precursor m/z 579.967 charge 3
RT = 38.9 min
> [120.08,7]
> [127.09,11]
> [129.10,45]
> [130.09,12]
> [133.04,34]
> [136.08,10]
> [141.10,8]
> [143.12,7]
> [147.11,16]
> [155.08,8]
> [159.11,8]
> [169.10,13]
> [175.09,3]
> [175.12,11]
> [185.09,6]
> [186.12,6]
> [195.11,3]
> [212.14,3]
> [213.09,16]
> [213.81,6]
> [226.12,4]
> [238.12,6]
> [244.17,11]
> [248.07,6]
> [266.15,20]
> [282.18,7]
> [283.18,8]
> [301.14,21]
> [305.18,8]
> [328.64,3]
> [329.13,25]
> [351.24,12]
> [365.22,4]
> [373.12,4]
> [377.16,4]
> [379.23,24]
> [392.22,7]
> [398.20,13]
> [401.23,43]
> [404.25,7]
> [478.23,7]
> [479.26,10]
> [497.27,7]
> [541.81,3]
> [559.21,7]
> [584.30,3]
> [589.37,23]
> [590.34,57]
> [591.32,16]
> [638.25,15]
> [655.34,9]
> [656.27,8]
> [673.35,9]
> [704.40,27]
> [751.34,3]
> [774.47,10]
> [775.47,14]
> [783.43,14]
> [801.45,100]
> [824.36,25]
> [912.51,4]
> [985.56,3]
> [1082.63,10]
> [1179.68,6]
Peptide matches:
1) VSC[+57.0215]PDPPAIPN[+0.9840]GKVSAK, probability 99%
Mods: carbamidomethylation on C3 and deamidation on N11; Formula: C75H124N20O25S; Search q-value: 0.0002; Taxon: Dreissena polymorpha
Fragment matches: 129.10: y1-H2O | 130.09: y1-NH3 | 133.04: imm(C(cam)) | 147.11: y1 | 159.11: a2 | 169.10: b2-H2O | 185.09: internal-PD-CO | 186.12: internal-GK | 195.11: internal-PP | 213.09: internal-PD | 248.07: internal-SC[+57.0215] | 266.15: internal-PPA | 282.18: internal-PAI | 305.18: y3 | 329.13: b3-H2O | 373.12: internal-C[+57.0215]PD | 379.23: internal-PPAI | 392.22: y8-H2O 2+ | 398.20: internal-PN[+0.9840]GK | 401.23: y8 2+ | 404.25: y4 | 478.23: internal-PDPPA | 497.27: internal-PN[+0.9840]GKV | 541.81: y11 2+ | 559.21: b5 | 589.37: y6 | 590.34: y12 2+ | 638.25: b6-H2O | 656.27: b6 | 704.40: y7 | 783.43: y8-H2O | 801.45: y8 | 824.36: b8 | 985.56: y10 | 1082.63: y11 | 1179.68: y12

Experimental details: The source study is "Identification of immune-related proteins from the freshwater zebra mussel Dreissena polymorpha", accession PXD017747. Species sampled: Dreissena polymorpha. Proteins were cut into peptides with trypsin. Measurements were performed with Q Exactive HF as the instrument.